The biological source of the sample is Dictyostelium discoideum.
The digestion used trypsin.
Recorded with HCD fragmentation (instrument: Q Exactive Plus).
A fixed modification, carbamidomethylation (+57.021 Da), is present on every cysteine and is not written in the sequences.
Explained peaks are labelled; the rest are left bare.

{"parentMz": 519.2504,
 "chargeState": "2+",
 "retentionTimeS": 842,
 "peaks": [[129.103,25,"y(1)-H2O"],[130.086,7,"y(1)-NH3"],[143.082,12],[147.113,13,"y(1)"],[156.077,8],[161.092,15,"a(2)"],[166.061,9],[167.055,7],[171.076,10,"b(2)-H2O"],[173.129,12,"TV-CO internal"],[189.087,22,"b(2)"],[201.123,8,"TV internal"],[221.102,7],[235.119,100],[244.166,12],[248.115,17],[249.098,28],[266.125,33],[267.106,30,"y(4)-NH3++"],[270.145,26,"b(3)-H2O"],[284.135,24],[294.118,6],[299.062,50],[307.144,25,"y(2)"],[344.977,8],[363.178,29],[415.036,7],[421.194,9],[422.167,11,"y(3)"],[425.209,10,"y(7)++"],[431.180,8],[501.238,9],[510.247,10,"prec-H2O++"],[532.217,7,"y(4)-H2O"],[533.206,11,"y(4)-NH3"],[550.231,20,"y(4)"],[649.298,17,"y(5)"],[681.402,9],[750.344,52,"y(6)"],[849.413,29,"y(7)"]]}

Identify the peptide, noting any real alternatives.
STVTVQDCK 0.99

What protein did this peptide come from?
RCR-type E3 ubiquitin transferase (DDB_G0284853, Q54P29), residues 1675 to 1683.

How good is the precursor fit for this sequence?
The computed m/z is 519.2502; the error is therefore +0.3 ppm.

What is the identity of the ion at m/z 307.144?
mz=307.144; ion=y(2); description=the last 2 residues (CK), charge 1+

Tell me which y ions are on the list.
y1, y2, y3, y4, y5, y6 and y7.